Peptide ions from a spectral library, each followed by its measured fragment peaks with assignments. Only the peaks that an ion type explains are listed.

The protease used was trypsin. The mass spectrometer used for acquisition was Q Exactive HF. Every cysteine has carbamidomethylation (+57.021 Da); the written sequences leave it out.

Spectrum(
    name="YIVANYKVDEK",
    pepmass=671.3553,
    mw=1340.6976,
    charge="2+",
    mass_to_charge=[129.102, 130.087, 136.076, 147.113, 249.160, 258.146, 276.157, 277.155, 285.156, 292.165, 376.225, 391.189, 448.224, 490.251, 533.274, 618.353, 781.411, 895.456, 966.489, 1048.550, 1065.554],
    rel_int=[0.229, 0.096, 0.654, 0.166, 1.000, 0.143, 0.102, 0.564, 0.100, 0.050, 0.085, 0.042, 0.083, 0.066, 0.056, 0.062, 0.089, 0.160, 0.354, 0.066, 0.473],
    label=["y1-H2O", "y1-NH3", "imm Y", "y1", "a2", "y2-H2O", "y2", "b2", "int(VAN)", "int(YK)", "b3", "y3", "y7++", "y4", "y9++", "y5", "y6", "y7", "y8", "b9-H2O", "y9"]
)
Posterior probability: 99%